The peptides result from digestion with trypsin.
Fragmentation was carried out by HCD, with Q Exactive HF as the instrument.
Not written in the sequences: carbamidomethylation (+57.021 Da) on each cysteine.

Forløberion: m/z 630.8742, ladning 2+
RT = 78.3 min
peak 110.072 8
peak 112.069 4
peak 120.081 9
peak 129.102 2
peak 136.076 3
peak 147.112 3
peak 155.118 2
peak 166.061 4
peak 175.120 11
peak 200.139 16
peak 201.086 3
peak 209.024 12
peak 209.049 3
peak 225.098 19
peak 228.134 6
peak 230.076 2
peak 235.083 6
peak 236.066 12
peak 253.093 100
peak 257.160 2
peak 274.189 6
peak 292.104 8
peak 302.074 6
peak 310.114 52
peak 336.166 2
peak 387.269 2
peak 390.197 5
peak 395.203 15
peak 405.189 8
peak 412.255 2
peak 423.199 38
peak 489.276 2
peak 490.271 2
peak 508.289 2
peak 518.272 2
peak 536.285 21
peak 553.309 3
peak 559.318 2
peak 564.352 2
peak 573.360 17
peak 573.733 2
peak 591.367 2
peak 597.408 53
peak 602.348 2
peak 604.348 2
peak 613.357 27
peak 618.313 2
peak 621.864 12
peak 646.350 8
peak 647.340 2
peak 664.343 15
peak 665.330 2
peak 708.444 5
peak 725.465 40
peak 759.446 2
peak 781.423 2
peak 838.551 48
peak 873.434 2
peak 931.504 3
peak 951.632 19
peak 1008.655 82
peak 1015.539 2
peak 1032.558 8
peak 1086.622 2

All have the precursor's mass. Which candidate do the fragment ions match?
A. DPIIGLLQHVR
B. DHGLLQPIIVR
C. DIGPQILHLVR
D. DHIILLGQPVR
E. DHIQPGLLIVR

It is B, DHGLLQPIIVR. Count the b and y ions that match: 4 for A, 15 for B, 5 for C, 6 for D and 7 for E.

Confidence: 0.99
Peak assignments: y(1) = 175.12, y(2) = 274.19, y(3) = 387.27, y(5) = 597.41, y(6) = 725.47, y(7) = 838.55, y(8) = 951.63, y(9) = 1008.66, y(10)++ = 573.36, b(2) = 253.09, b(3) = 310.11, b(4) = 423.20, b(5) = 536.29, b(6) = 664.34, b(10) = 1086.62, y(2)-NH3 = 257.16, y(6)-NH3 = 708.44, b(2)-H2O = 235.08, b(3)-H2O = 292.10, b(4)-H2O = 405.19, b(5)-H2O = 518.27, a(2) = 225.10, a(4) = 395.20, a(5) = 508.29, precursor-H2O++ = 621.86, internal GLLQ = 412.26, immonium H = 110.07